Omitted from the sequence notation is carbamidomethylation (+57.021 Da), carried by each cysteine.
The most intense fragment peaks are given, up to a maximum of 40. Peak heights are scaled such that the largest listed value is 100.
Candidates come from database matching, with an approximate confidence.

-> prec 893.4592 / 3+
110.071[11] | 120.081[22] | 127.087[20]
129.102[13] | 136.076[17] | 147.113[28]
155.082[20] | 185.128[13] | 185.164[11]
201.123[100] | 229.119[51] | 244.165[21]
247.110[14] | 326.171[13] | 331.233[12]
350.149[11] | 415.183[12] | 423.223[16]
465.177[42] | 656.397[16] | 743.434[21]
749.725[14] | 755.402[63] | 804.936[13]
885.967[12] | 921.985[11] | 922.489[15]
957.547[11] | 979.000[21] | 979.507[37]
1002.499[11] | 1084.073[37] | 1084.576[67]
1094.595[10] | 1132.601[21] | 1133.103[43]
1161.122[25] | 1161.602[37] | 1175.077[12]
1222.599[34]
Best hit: DLEGPPLDAYSIQGQHTISPLDLAK, probability 90%
Mods: none; Mass error: -1.5 ppm; Matched intensity: 69%; Order not fixed by the main ion series: D1-L2, P6-L7, D8-A9, Y10-H16, T17-I18, P20-D22, L23-A24
Fragment annotation:
immonium H: 110.071
int(GP-CO): 127.087
y1-H2O+: 129.102
immonium Y: 136.076
y1+: 147.113
int(GP): 155.082
int(LA): 185.128
a2+: 201.123
b2+: 229.119
int(PLD): 326.171
y3+: 331.233
b4+: 415.183
int(PPLD): 423.223
y6+: 656.397
y7+: 743.434
y16++: 885.967
y9+: 957.547
y18++: 979.000
y18++ M+1: 979.507
y20++: 1084.073
y20++ M+1: 1084.576
y21++: 1132.601
y21++ M+1: 1133.103
y22++: 1161.122
b23-NH3++: 1222.599

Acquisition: The sample was sourced from Homo sapiens. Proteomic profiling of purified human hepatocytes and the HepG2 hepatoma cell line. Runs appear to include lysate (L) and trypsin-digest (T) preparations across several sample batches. Sample details: method: Q Exactive, LC-MS/MS. How were the ions fragmented? By HCD.